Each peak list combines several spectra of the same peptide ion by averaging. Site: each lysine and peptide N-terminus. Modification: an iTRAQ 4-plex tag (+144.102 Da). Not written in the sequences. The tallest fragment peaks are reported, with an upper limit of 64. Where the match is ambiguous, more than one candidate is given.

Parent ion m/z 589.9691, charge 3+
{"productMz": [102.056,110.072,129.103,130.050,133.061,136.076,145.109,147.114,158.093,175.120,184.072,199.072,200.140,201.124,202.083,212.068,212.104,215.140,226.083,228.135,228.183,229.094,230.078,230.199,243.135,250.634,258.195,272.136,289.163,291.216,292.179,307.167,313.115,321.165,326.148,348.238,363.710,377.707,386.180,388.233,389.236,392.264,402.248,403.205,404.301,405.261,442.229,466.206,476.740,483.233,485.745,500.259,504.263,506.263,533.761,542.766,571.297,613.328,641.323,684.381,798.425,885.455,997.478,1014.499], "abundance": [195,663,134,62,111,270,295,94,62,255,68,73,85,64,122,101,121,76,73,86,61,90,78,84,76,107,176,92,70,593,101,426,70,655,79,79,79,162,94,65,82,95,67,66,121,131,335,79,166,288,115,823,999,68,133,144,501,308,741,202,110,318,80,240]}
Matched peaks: 175.12 -> y1 +R, 289.16 -> y2 +N, 403.21 -> y3 +N, 500.26 -> y4 +P, 250.63 -> y4^2, 571.30 -> y5 +A, 684.38 -> y6 +L, 798.43 -> y7 +N, 885.46 -> y8 +S, 1014.50 -> y9 +E, 258.20 -> b1 +L, 389.24 -> b2 +M, 504.26 -> b3 +D, 641.32 -> b4 +H, 321.17 -> b4^2, 377.71 -> b5^2 +I, 442.23 -> b6^2 +E, 485.75 -> b7^2 +S, 542.77 -> b8^2 +N, 158.09 -> y1-NH3, 272.14 -> y2-NH3, 386.18 -> y3-NH3, 483.23 -> y4-NH3, 997.48 -> y9-NH3, 476.74 -> b7-H2O^2, 533.76 -> b8-H2O^2, 230.20 -> a1, 613.33 -> a4, 184.07 -> int(SN-H2O), 200.14 -> int(NL-CO), 202.08 -> int(SN), 212.10 -> int(PN), 215.14 -> int(IE-CO), 228.14 -> int(NL), 229.09 -> int(NN), 243.14 -> int(IE), 326.15 -> int(PNN), 102.06 -> E immonium, 110.07 -> H immonium, 145.11 -> tag ion
Possible identities:
#1 LMDHIESNLAPNNR, almost certain
Molecular formula: C71[13C]3H122N23[15N]O24S | Calculated mass: 1766.8856 Da | Matched intensity: 75% | Bonds covered: 13 of 13 | Order taken from the database: none

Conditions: Taxon: Plasmodium falciparum. The peptide ions were fragmented by HCD.